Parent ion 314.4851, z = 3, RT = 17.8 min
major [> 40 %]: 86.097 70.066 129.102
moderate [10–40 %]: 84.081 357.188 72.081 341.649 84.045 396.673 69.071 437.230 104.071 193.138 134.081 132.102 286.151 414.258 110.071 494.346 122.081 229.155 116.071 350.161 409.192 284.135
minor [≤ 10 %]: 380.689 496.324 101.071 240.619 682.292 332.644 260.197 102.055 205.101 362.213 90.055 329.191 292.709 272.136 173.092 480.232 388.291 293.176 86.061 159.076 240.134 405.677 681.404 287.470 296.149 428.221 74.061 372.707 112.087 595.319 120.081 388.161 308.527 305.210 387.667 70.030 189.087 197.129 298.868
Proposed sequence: RDHASDQL 0.99
Modifications: none
Formula: C37H60N14O15
Theoretical neutral mass: 940.4363 Da
Precursor error: -3.0 ppm
Share of listed intensity explained: 34%
Bond coverage: 6 of 7
Protein: C-terminal-binding protein 1 (CTBP1, Q13363)
Precursor neutral mass: 940.433 Da
Peak annotations: 86.097 (Imm-L/I), 341.649 (b6++), 84.045 (Imm-Q-NH3), 396.673 (b7-H2O++), 132.102 (y1+), 110.071 (Imm-H), 409.192 (b3+), 284.135 (b5++), 101.071 (Imm-Q), 240.619 (b4++), 682.292 (b6+), 332.644 (b6-H2O++), 205.101 (b3++), 272.136 (b2+), 480.232 (b4+), 405.677 (b7++), 112.087 (Imm-R-NH3)

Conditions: The sample was obtained from Homo sapiens. Experimental condition: strain: HMy2.C1R transfected with HLA-B*40:02; material: B lymphoblastoid cells; extract: HLA class I-bound peptides (W6/32 immunoaffinity, acid elution). Was there a digestion step? No, the peptides were measured without protease treatment. Spectra were recorded on Q Exactive using HCD fragmentation.